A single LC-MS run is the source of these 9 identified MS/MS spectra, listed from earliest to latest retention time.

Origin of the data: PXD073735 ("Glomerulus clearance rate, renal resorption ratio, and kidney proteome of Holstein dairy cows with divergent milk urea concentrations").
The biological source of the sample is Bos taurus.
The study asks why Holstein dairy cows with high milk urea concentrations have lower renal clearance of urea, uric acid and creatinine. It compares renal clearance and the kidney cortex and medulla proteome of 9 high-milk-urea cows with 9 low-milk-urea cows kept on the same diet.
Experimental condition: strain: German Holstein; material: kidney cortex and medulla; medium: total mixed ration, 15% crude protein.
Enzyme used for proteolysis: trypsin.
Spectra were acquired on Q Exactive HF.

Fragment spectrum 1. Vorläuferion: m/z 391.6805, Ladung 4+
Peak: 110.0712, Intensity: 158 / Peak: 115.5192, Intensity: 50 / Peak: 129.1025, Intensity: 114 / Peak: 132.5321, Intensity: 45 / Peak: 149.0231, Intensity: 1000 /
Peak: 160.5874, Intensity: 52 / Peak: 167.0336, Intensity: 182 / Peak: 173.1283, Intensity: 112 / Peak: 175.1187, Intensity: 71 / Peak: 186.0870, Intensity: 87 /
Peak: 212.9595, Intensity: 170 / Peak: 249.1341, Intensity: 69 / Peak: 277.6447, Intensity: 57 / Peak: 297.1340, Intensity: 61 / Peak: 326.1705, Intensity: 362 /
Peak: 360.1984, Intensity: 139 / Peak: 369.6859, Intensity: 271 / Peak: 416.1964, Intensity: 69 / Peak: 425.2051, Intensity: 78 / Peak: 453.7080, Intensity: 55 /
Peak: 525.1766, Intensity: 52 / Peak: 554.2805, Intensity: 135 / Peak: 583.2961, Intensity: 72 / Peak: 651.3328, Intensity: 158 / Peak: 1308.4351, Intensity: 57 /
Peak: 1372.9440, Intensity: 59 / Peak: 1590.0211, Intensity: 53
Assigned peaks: {"immonium H": 110.07, "y1": 175.12, "b2": 186.09, "y4^2": 249.13, "y5^2": 277.64, "y6^2": 326.17, "y3": 360.20, "y7^2": 369.69, "y8-NH3^2": 425.21, "y9-NH3^2": 453.71, "y5": 554.28, "y6": 651.33}
Ranked matches: {"GQHSSGSGQSPGHGQR": 0.90}
Elemental formula: C60H94N26O24
Bonds covered: 7 of 15
Protein match: Hornerin (HRNR, Q86YZ3)

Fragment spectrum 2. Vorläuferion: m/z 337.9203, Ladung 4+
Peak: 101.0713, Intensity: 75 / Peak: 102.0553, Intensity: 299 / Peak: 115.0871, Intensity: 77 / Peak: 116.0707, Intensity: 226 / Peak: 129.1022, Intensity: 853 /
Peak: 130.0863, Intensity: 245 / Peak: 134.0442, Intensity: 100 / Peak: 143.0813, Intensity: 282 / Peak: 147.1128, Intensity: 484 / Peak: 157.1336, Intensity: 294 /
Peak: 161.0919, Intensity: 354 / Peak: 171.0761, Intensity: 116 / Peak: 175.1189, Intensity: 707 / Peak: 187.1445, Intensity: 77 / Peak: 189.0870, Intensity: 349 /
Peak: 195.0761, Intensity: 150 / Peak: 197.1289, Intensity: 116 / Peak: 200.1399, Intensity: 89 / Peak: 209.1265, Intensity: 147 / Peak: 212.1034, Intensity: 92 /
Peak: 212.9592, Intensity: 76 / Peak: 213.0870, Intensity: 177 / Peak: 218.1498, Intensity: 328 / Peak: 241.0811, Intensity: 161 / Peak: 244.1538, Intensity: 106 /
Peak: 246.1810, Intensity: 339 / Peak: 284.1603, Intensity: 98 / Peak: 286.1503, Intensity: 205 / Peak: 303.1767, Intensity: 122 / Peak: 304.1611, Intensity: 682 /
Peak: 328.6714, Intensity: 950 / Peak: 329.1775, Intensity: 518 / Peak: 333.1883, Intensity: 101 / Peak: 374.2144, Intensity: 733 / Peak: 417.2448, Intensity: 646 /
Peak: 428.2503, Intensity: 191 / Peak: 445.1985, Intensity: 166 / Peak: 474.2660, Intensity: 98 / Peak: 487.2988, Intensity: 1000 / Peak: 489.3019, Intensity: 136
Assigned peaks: {"immonium E": 102.06, "y1-H2O": 129.10, "y1-NH3": 130.09, "y1": 147.11, "b2": 200.14, "y2": 218.15, "b8^2": 445.20}
Ranked matches: {"AKKDDTDDEIAK": 0.90}
Elemental formula: C55H93N15O24
Bonds covered: 4 of 11
Protein match: Calnexin (CANX, A7Z066)

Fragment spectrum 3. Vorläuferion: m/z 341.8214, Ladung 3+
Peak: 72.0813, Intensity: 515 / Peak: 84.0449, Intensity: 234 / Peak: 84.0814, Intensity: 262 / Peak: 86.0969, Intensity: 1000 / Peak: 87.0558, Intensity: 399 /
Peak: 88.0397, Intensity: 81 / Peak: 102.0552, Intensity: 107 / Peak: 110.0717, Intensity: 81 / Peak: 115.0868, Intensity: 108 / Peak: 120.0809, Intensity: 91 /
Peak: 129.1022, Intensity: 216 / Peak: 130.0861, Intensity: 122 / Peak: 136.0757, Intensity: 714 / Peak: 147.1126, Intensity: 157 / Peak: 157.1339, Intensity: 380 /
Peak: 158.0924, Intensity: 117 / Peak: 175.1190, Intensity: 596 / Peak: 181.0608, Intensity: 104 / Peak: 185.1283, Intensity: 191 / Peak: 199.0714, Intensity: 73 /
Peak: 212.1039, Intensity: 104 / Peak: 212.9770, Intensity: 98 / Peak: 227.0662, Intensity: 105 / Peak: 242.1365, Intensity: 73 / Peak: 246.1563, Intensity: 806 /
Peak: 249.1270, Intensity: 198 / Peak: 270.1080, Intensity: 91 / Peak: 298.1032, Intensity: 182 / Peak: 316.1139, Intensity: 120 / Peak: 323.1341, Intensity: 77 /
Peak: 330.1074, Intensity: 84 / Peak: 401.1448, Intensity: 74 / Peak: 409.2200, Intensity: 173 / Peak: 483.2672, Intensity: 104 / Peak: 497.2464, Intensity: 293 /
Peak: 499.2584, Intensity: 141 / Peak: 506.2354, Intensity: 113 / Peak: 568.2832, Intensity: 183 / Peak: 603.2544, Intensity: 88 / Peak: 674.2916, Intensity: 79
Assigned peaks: {"immonium E-H2O": 84.04, "immonium N": 87.06, "immonium D": 88.04, "a1": 102.06, "immonium Y": 136.08, "y1-NH3": 158.09, "y1": 175.12, "b2-H2O": 227.07, "y2": 246.16, "b3-H2O": 298.10, "b3": 316.11, "y3": 409.22, "y4-NH3": 506.24}
Ranked matches: {"EDAANNYAR": 0.98}
Elemental formula: C41H62N14O17
Bonds covered: 4 of 8

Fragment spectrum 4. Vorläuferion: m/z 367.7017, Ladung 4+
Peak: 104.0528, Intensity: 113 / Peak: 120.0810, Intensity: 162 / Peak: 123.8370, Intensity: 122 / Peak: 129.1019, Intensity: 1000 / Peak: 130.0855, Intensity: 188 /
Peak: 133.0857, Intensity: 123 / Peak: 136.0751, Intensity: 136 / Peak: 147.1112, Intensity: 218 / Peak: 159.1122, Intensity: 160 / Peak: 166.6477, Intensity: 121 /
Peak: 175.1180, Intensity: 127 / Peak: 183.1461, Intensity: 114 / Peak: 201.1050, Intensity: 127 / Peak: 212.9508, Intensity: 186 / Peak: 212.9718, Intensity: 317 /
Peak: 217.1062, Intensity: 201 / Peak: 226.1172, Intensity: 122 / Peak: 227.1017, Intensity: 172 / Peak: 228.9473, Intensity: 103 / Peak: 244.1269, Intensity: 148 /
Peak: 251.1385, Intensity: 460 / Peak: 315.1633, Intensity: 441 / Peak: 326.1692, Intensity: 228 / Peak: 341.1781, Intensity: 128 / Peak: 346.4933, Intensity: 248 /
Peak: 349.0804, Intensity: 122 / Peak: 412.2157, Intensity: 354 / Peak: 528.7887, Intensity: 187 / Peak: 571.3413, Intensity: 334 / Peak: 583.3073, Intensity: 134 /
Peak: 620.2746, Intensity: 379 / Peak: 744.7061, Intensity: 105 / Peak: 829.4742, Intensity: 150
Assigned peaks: {"immonium M": 104.05, "y1-H2O": 129.10, "y1-NH3": 130.09, "y1": 147.11, "b2-H2O": 226.12, "b2-NH3": 227.10, "b2": 244.13, "b3": 315.16, "int. PEV": 326.17, "b4": 412.22, "y9^2": 528.79, "y5": 571.34}
Ranked matches: {"KDAPPMEKPEVVK": 0.90}
Elemental formula: C65H110N16O20S
Bonds covered: 5 of 12
Protein match: Small ribosomal subunit protein uS19 (RPS15, Q56K10)

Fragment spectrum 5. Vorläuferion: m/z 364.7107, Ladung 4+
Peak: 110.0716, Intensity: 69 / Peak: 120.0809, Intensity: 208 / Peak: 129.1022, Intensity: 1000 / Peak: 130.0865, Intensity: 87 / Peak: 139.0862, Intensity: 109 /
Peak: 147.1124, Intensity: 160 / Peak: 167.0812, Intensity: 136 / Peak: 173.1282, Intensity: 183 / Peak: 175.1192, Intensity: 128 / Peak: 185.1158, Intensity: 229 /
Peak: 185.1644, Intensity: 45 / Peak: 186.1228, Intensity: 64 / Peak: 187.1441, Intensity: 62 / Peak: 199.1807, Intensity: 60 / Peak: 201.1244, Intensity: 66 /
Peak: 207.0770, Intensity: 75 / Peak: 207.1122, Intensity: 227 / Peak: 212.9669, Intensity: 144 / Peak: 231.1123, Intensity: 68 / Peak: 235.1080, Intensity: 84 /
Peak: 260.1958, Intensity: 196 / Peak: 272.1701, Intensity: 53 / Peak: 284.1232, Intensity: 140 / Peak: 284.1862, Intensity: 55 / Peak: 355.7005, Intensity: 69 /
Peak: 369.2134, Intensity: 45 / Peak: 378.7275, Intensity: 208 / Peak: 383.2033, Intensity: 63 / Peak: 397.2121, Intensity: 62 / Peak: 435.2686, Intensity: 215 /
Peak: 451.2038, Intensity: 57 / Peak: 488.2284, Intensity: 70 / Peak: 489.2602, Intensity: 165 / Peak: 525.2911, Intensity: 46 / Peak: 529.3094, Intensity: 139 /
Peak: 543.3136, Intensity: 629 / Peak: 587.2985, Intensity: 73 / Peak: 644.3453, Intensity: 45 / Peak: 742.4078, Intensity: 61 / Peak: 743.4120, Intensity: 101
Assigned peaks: {"y1": 175.12, "b2": 186.12, "y2": 272.17, "y6^2": 378.73, "y7^2": 435.27, "b5": 488.23, "y4-NH3": 525.29, "b6": 587.30}
Ranked matches: {"KGC[Propionamide]AGVITLNRPR": 0.99}
Elemental formula: C61H110N22O17S
Bonds covered: 6 of 12
Protein match: 3-hydroxyisobutyryl-CoA hydrolase, mitochondrial (HIBCH, Q2HJ73)

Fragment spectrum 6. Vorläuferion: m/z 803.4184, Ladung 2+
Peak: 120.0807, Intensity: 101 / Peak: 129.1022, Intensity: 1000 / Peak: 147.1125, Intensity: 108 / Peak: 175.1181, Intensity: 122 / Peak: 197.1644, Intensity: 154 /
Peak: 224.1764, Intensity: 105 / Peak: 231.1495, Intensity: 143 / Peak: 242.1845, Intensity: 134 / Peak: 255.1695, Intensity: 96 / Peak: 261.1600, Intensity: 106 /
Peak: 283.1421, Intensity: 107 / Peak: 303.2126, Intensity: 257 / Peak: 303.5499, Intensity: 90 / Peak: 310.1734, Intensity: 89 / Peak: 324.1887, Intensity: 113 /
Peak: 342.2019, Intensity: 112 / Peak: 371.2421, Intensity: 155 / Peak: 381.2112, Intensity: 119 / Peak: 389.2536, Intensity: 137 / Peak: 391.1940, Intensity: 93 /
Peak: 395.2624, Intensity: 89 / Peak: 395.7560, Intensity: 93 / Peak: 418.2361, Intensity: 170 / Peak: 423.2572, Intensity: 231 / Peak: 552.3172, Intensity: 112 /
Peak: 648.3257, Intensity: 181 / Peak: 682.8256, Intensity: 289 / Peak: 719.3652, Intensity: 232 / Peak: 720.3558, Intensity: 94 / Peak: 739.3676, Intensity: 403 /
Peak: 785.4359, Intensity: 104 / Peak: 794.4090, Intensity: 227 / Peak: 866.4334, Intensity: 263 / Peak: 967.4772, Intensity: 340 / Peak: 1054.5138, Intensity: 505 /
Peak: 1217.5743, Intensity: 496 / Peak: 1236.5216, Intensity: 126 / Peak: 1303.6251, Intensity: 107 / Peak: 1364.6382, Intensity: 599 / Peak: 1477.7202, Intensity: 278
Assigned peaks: {"immonium F": 120.08, "y1-H2O": 129.10, "y1": 147.11, "b2-H2O": 224.18, "b2": 242.18, "int. LF": 261.16, "y2": 303.21, "b3-H2O": 371.24, "b3": 389.25, "y3": 418.24, "b4": 552.32, "y5": 648.33, "y11^2": 682.83, "y6": 719.37, "y12^2": 739.37, "parent-H2O^2": 794.41, "y7": 866.43, "y8": 967.48, "y9": 1054.51, "y10": 1217.57, "b11": 1303.63, "y11": 1364.64, "y12": 1477.72}
Ranked matches: {"KLFYSTFATEDRK": 0.99}
Elemental formula: C74H112N18O22
Bonds covered: 11 of 12
Protein match: Enoyl-CoA hydratase, mitochondrial (ECHS1, Q58DM8)

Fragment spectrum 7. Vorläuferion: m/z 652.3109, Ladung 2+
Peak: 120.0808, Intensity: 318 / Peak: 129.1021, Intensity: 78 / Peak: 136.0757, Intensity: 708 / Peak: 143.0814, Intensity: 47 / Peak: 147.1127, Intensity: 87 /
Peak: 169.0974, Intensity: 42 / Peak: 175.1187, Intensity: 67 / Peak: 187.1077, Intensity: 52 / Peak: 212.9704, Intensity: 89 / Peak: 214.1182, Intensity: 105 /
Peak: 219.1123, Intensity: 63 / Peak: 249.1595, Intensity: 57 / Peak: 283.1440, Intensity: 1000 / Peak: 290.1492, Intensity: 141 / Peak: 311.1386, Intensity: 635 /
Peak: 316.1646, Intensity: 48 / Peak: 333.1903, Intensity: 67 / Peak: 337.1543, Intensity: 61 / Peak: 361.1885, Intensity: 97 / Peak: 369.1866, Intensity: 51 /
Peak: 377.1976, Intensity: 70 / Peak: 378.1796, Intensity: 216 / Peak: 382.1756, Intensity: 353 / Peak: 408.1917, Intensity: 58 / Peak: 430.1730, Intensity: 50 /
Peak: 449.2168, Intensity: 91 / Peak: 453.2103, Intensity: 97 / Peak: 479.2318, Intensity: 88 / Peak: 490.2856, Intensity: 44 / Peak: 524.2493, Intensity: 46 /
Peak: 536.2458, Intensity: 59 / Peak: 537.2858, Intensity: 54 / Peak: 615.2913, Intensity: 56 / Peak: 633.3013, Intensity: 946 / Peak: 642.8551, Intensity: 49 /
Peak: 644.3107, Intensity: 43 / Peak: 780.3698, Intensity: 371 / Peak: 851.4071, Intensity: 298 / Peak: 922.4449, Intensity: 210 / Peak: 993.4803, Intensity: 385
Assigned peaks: {"immonium F": 120.08, "y1-H2O": 129.10, "immonium Y": 136.08, "int. AA": 143.08, "y1": 147.11, "y2-NH3": 187.11, "int. AAA": 214.12, "int. FA": 219.11, "a2": 283.14, "int. FAA": 290.15, "b2": 311.14, "int. AFP": 316.16, "int. FAAA": 361.19, "y3": 378.18, "b3": 382.18, "int. PSAC[Propionamide]": 430.17, "y4": 449.22, "b4": 453.21, "b5": 524.25, "y5": 536.25, "y6-H2O": 615.29, "y6": 633.30, "y7": 780.37, "y8": 851.41, "y9": 922.44, "y10": 993.48}
Ranked matches: {"YFAAAFPSAC[Propionamide]GK": 0.99}
Elemental formula: C61H86N14O16S
Bonds covered: 9 of 11
Protein match: Phosphoenolpyruvate carboxykinase, cytosolic [GTP] (PCK1, Q8HYZ4)

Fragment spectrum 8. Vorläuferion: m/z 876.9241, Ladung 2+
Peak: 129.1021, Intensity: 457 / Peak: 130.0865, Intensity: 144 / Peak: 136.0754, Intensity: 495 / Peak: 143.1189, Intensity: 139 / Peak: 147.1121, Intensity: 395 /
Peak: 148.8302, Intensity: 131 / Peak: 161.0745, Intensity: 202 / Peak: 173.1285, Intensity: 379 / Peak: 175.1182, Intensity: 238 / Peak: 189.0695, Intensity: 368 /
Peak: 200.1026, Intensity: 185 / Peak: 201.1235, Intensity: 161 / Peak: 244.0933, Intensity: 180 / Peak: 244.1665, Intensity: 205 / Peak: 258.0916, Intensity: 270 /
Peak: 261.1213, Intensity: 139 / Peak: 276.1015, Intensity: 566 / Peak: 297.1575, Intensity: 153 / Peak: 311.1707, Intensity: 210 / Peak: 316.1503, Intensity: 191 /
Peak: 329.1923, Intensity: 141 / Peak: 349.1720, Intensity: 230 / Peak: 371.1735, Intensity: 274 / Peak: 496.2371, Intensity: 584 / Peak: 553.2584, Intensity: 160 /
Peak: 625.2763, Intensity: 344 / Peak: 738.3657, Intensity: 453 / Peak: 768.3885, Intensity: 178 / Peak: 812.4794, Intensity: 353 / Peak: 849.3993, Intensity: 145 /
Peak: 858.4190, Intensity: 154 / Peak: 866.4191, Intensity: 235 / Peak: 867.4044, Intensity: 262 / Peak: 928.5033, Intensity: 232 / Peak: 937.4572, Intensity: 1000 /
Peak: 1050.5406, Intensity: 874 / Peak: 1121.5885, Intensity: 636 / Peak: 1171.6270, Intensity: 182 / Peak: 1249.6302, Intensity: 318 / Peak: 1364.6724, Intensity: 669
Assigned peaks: {"y1-H2O": 129.10, "y1-NH3": 130.09, "y1": 147.11, "a2": 161.07, "int. SI-CO": 173.13, "b2": 189.07, "int. QA": 200.10, "int. SI": 201.12, "int. DQ": 244.09, "b3-H2O": 258.09, "b3": 276.10, "int. SID": 316.15, "y3": 349.17, "b4-H2O": 371.17, "y4": 496.24, "y5": 625.28, "y6": 738.37, "y7-NH3": 849.40, "y7": 866.42, "y8": 937.46, "y9": 1050.54, "y10": 1121.59, "y11": 1249.63, "y12": 1364.67}
Ranked matches: {"GMSIDQALAQLEFSDK": 0.99}
Elemental formula: C75H121N19O27S
Bonds covered: 13 of 15
Protein match: Large ribosomal subunit protein uL22m (MRPL22, Q3SZX5)

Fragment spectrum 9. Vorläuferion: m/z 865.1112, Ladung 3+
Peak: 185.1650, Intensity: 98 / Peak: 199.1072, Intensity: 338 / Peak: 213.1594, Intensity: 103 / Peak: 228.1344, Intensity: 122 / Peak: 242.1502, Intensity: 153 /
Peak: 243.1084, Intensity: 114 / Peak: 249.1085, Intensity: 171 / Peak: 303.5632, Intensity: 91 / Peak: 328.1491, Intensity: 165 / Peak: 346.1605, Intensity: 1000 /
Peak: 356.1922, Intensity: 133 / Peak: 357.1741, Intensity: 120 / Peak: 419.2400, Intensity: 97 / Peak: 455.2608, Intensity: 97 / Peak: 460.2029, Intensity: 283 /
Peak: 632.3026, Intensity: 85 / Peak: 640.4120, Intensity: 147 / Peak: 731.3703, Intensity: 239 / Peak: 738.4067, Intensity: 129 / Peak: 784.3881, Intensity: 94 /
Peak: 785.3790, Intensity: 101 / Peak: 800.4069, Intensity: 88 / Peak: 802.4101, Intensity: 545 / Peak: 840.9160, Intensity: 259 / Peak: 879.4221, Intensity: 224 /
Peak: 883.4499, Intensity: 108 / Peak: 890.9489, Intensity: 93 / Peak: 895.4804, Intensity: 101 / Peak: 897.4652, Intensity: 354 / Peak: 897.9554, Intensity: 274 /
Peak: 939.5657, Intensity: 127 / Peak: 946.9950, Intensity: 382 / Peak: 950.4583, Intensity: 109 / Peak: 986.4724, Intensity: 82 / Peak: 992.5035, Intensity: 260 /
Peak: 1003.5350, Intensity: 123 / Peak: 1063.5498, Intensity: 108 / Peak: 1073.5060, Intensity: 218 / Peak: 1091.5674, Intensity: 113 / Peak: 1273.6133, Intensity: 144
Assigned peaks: {"int. IV-CO": 185.17, "int. PT": 199.11, "int. IV": 213.16, "int. IQ": 242.15, "int. QN": 243.11, "y2": 249.11, "y3-H2O": 328.15, "y3": 346.16, "int. IQN": 356.19, "int. NEI": 357.17, "int. VIQN": 455.26, "y4": 460.20, "b5": 632.30, "b6": 731.37, "b13^2": 784.39, "b7-NH3": 785.38, "y7": 800.41, "b7": 802.41, "b14^2": 840.92, "y8-H2O": 895.48, "b15^2": 897.47, "b16^2": 947.00, "b17^2": 1003.54}
Ranked matches: {"KNEIM[Oxidation]VAPDKDYFLIVIQNPTE": 0.99}
Elemental formula: C117H185N27O37S
Bonds covered: 11 of 21
Protein match: Dynein light chain roadblock-type 1 (DYNLRB1, Q3T140)